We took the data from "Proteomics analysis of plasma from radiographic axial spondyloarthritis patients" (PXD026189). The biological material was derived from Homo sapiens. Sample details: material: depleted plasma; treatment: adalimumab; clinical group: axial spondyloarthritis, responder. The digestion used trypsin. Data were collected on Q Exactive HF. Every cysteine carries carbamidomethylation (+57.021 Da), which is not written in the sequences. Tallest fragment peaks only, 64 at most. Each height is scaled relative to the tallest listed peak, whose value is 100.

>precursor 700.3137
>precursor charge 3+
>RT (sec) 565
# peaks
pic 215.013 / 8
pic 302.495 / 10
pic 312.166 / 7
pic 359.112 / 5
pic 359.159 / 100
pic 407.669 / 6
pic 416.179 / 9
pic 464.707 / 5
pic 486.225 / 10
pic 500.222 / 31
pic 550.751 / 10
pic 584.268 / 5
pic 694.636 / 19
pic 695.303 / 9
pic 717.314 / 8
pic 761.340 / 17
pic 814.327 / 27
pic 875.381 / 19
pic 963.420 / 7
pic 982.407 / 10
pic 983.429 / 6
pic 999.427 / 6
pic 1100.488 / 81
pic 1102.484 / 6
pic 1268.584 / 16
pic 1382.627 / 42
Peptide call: RRECDNPAPQNGGASCPGR
Match confidence: fairly high
Modified residues: only the fixed ones
Calculated mass: 2097.9181 Da
Precursor error: +0.6 ppm
Protein's organism: Homo sapiens
Measured neutral mass: 2097.919 Da
Labelled peaks: y8+ (761.340), y9+ (875.381), y11+ (1100.488), y11++ (550.751), y13+ (1268.584), y14+ (1382.627), b5+ (717.314), b5++ (359.159), b6++ (416.179), b7++ (464.707), b8++ (500.222), y3-NH3+ (312.166), b4-H2O+ (584.268), b6-NH3+ (814.327), b6-NH3++ (407.669), b8-NH3+ (982.407), precursor-NH3+++ (694.636)